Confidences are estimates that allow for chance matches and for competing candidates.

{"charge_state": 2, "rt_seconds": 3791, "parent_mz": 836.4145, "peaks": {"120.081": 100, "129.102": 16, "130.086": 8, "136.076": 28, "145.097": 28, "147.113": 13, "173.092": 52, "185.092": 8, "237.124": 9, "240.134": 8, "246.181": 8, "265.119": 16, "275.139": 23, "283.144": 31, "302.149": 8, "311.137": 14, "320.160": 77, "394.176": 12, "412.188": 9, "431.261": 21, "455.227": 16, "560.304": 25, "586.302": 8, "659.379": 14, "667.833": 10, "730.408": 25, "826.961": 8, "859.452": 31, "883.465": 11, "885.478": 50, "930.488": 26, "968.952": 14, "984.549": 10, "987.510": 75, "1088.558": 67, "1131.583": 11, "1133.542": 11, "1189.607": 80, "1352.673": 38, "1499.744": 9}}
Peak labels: y1 147.11, y2 246.18, y4 431.26, y5 560.30, y7 730.41, y8 859.45, y9 930.49, y10 987.51, y11 1088.56, y12 1189.61, y13 1352.67, y14 1499.74, b2 173.09, b3 320.16, y1-H2O 129.10, y1-NH3 130.09, y12-H2O++ 586.30, y13-H2O++ 667.83, b3-H2O 302.15, a2 145.10, int. YT-CO 237.12, int. YT 265.12, int. FY-CO 283.14, int. FY 311.14, int. FYT-H2O 394.18, int. FYT 412.19, imm F 120.08, imm Y 136.08
Proposed sequence: TAFYTTGAEAVENAVK
Conf.: firm
Modified residues: none
Formula: C74H114N18O26
Precursor mass error: -0.4 ppm
Intensity explained: 82%
Protein: 4-aminobutyrate aminotransferase apoenzyme (Pden_2338, A1B4I5)
Location: 102-117
Organism: Paracoccus denitrificans
Neutral mass: 1670.814 Da

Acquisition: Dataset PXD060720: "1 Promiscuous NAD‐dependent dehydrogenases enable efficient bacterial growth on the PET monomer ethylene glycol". The material is from Paracoccus denitrificans SD1. The study asks which enzymes let Paracoccus denitrificans grow on the PET monomer ethylene glycol. Label-free whole-cell proteomics compared cells grown on ethylene glycol with cells grown on glyoxylate, and also profiled laboratory-evolved strains grown on ethylene glycol. Sample conditions: material: cells. Proteolysis: trypsin. Spectra from Orbitrap Exploris 480, fragmentation method HCD.